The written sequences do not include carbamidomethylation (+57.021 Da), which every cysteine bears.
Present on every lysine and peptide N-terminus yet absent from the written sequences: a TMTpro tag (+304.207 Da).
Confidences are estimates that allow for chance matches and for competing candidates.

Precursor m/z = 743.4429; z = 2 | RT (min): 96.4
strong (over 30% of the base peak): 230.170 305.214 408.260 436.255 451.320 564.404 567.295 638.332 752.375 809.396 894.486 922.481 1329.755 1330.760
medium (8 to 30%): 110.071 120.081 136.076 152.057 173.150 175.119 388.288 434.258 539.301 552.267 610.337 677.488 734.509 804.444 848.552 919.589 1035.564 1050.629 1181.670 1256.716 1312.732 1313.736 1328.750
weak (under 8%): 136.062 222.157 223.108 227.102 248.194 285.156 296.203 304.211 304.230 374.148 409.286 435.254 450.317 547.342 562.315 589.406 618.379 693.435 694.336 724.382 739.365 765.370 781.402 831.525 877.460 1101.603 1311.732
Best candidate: MMANGILK [confident]
Elemental formula: C53[13C]14H118N12[15N]4O16S2
Error: +0.6 ppm
Explained intensity: 63%
Backbone bonds with an ion: 7 of 7
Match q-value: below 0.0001
Organism: Homo sapiens
Precursor neutral mass: 1484.871 Da
Matched peaks:
451.320	y1
564.404	y2
677.488	y3
734.509	y4
848.552	y5
919.589	y6
1050.629	y7
436.255	b1
567.295	b2
638.332	b3
752.375	b4
809.396	b5
922.481	b6
1035.564	b7
831.525	y5-NH3
408.260	a1
539.301	a2
610.337	a3
724.382	a4
781.402	a5
894.486	a6
285.156	int(NGI)
374.148	int(MANG)
305.214	whole tag

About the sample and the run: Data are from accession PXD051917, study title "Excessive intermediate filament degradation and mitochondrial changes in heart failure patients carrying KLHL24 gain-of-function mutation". Organism of origin: Homo sapiens. The digesting enzyme was trypsin. These are HCD spectra acquired on Orbitrap Exploris 480.